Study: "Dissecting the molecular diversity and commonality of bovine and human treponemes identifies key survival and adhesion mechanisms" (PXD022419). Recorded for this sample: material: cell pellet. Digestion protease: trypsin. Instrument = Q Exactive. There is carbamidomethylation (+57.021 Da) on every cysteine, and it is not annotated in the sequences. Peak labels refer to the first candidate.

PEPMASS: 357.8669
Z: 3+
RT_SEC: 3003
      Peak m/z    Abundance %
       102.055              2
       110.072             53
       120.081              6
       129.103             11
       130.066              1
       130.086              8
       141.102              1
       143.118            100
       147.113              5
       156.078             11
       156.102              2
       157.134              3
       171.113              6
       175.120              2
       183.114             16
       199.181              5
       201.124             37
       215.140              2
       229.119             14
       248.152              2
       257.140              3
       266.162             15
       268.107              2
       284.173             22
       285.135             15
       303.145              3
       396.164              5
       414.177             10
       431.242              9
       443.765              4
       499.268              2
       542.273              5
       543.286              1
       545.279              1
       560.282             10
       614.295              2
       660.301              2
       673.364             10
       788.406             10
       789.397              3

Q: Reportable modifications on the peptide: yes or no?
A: No modifications to list.

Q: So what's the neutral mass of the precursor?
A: The value is 1070.579 Da, the product of (m/z − 1.00728) and 3.

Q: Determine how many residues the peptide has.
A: Residues: 9.

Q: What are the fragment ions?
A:
  147.113 y1 +K
  284.173 y2 +H
  431.242 y3 +F
  560.282 y4 +E
  673.364 y5 +I
  171.113 b2 +GI
  788.406 b7
  129.103 y1-H2O
  130.086 y1-NH3
  266.162 y2-H2O
  542.273 y4-H2O
  499.268 y8-NH3 2+
  143.118 a2
  201.124 internal LD-CO
  229.119 internal LD
  257.140 internal FH-CO
  285.135 internal FH
  396.164 internal EFH-H2O
  414.177 internal EFH
  102.055 imm. E
  110.072 imm. H
  120.081 imm. F

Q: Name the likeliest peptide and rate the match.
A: GILDIEFHK
Chance of being right: 99%
Runners-up: n/a

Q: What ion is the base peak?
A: m/z 143.118 represents a2, namely the first 2 residues (GI), charge 1+, minus CO.

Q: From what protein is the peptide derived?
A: Aspartyl/glutamyl-tRNA(Asn/Gln) amidotransferase, B subunit (HMPREF9195_00576, A0AA87NNK9, Treponema medium), residues 97 to 105.

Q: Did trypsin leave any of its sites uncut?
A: None.

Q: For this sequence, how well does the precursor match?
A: Theoretical m/z 357.8660; mass error +2.6 ppm.